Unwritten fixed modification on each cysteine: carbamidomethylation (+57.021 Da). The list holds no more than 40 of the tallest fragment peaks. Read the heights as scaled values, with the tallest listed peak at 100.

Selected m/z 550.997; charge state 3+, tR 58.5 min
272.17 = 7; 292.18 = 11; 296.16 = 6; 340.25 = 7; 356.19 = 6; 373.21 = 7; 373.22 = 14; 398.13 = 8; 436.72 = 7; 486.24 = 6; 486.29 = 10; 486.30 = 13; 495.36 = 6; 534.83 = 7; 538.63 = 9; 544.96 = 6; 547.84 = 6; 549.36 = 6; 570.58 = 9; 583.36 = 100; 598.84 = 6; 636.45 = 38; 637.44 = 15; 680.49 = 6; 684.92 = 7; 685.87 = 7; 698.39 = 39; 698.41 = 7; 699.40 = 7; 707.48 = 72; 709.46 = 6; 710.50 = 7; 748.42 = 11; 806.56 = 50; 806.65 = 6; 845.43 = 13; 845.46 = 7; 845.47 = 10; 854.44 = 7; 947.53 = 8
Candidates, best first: {"KPIAIIAVFDPITPR": "fairly confident"}
Elemental formula: C79H131N19O19
Calculated mass: 1649.9869 Da
Share of listed intensity explained: 63%
Protein: GTP-binding protein (NEF87_000136, A0ABY6HKA3)
Residues: 259-273
Measured neutral mass: 1649.969 Da
Order not fixed by the main ion series: K1-I6, P14-R15
Fragment ions: 272.17 = y_2 | 373.22 = y_3 | 486.30 = y_4 | 583.36 = y_5 | 292.18 = y_5++ | 698.39 = y_6 | 845.46 = y_7 | 636.45 = b_6 | 707.48 = b_7 | 806.56 = b_8 | 534.83 = b_10++ | 356.19 = y_3-NH3

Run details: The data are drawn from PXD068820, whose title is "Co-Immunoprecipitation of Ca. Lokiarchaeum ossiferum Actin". Origin (species): Candidatus Lokiarchaeum ossiferum. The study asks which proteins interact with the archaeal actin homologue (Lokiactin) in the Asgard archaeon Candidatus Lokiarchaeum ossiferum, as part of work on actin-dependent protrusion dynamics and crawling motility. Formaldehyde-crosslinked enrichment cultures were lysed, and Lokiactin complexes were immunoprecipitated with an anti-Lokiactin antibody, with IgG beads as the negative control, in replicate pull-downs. Recorded for this sample: material: formaldehyde-crosslinked cell lysate; treatment: IgG beads (control); extract: immunoprecipitation, on-bead digest. Proteins were digested with trypsin. MS/MS acquired on timsTOF HT.